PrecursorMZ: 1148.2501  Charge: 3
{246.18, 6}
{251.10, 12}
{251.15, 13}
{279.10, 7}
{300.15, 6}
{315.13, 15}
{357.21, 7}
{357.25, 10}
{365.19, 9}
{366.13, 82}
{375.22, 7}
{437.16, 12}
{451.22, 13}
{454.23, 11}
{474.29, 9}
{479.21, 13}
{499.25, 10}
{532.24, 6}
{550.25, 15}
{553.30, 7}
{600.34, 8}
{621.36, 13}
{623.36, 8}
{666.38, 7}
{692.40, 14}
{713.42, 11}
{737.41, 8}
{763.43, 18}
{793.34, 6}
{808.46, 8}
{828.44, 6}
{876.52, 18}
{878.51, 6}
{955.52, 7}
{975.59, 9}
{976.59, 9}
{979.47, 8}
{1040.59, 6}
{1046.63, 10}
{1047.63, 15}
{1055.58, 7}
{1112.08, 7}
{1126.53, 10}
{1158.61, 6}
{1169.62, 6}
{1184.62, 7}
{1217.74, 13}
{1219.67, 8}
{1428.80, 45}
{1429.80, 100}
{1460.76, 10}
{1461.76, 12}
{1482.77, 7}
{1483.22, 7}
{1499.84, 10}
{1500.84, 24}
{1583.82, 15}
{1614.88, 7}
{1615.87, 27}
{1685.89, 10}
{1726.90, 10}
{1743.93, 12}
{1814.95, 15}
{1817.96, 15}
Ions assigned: 357.25 = y3, 600.34 = y6, 713.42 = y7, 357.21 = y7(2+), 828.44 = y8, 1040.59 = y10, 1169.62 = y11, 1460.76 = y13, 1817.96 = y16, 1158.61 = y21(2+), 251.15 = b2, 365.19 = b3, 979.47 = b8, 1126.53 = b9, 1461.76 = y13 M+1
Shortlist:
#1 LHNLNSNWFPEGSKPFIYQEVIDLGGEPIK selected as M+1 [likely, 75%]
Precursor neutral mass: 3441.728 Da (M+1 peak)

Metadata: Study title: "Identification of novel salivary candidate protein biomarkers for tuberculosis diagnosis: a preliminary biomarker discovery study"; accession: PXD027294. The sample under study is from Homo sapiens. Conditions of this sample: material: saliva. The protease used was trypsin. Mass spectrometer Q Exactive, fragmentation HCD.